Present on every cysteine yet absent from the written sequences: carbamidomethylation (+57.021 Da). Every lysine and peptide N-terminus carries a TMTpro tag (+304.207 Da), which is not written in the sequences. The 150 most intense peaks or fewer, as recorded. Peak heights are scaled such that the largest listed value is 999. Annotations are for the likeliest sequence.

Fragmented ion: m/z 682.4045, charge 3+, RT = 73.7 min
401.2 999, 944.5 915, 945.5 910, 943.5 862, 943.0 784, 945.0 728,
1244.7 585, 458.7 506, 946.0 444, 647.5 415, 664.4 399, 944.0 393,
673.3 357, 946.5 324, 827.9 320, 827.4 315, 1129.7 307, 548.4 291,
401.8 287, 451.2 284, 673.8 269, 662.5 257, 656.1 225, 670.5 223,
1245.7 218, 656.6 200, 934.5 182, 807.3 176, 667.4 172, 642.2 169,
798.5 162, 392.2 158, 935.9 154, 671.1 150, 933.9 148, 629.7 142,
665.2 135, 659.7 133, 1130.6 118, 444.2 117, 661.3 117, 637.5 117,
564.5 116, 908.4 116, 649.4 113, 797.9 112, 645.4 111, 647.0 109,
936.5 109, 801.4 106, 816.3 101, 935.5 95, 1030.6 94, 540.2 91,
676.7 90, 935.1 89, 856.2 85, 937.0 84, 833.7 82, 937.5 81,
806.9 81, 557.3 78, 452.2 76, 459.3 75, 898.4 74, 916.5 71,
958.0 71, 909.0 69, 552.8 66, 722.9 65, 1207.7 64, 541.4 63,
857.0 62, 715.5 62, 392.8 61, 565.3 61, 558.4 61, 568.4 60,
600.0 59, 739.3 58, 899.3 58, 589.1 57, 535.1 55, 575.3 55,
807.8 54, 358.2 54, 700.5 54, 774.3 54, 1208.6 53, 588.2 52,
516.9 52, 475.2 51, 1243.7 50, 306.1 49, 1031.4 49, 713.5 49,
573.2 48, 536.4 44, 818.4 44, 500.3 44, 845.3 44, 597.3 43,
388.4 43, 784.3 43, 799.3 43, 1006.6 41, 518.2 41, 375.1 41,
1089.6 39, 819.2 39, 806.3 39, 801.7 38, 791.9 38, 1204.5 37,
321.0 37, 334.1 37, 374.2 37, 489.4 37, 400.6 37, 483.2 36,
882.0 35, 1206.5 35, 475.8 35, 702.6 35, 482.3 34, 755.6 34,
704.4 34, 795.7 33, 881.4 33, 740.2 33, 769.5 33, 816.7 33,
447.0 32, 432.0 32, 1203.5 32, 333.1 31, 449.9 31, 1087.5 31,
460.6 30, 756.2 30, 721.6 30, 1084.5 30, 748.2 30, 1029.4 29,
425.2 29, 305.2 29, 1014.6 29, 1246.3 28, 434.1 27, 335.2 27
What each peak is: 401.2 (y4^2+) | 1244.7 (b9) | 458.7 (b6^2+ or y5^2+) | 664.4 (y3) | 827.9 (y12^2+) | 1129.7 (b8) | 451.2 (y1) | 1245.7 (b9 isotope) | 392.2 (b1) | 665.2 (y3 isotope) | 797.9 (b12^2+) | 801.4 (y4) | 676.7 (precursor-H2O^3+) | 452.2 (y1 isotope) | 916.5 (y5) | 715.5 (b4) | 1243.7 (y8) | 489.4 (b2) | 1014.6 (b7)
Peptide: SPLLSLVDDHGRK [confident, 99%]
Mods: only the fixed ones; Molecular formula: C78[13C]14H155N21[15N]4O26; Explained intensity: 23%; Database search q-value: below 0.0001; Taxon: Streptomyces formicae; Measured neutral mass: 2044.192 Da; Stretches of unproven order: L6-V7, G11-R12

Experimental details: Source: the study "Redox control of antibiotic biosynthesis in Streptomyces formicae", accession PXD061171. The sample is from Streptomyces formicae. Proteins were subjected to digestion with trypsin. Instrument = Orbitrap Eclipse; fragmentation = CID. Fragment masses are of low resolution, good to about 0.5 m/z.